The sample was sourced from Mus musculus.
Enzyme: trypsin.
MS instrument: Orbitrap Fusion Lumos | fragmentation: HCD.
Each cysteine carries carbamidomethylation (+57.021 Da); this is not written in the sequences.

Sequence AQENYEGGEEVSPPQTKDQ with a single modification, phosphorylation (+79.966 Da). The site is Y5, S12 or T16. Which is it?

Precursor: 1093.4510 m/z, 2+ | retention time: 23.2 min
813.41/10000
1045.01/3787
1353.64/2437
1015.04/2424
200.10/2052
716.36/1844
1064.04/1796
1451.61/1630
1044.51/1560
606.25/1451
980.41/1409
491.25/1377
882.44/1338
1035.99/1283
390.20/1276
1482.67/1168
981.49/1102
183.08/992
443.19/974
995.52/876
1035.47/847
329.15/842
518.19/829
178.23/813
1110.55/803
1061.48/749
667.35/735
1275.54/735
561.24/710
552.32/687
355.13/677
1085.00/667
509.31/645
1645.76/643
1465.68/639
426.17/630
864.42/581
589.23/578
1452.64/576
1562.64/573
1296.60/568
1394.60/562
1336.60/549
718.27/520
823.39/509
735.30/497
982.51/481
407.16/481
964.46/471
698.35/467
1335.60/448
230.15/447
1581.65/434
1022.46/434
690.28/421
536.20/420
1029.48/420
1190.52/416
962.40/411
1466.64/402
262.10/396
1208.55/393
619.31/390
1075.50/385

Position of the modification: S12. Written out: AQENYEGGEEVS(+79.97)PPQTKDQ. Fits S12, not T16: y5+ at 619.31, y6+ at 716.36 and y7+ at 813.41. For b5+ at 606.25, y8+ at 980.41 and y13+ at 1451.61, S12 gives a match and placement on Y5 gives none.

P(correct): 90%
Matched peaks: {"b2-NH3+": 183.08, "b2+": 200.10, "int TK": 230.15, "y2+": 262.10, "b3+": 329.15, "y3+": 390.20, "int ENY": 407.16, "b4-NH3+": 426.17, "b4+": 443.19, "y4+": 491.25, "int ENYE": 536.20, "int PPQTK": 552.32, "b5-NH3+": 589.23, "b5+": 606.25, "y5+": 619.31, "y6-H2O+": 698.35, "y6+": 716.36, "b6-NH3+": 718.27, "b6+": 735.30, "y7+": 813.41, "y8-H3PO4+": 882.44, "y8-H2O+": 962.40, "y8+": 980.41, "y9-H2O+": 1061.48, "y10-H3PO4+": 1110.55, "y10-H2O+": 1190.52, "y12-H3PO4+": 1296.60, "y13-H3PO4+": 1353.64, "y12+": 1394.60, "y13+": 1451.61, "y14-H3PO4+": 1482.67, "y14-H2O+": 1562.64}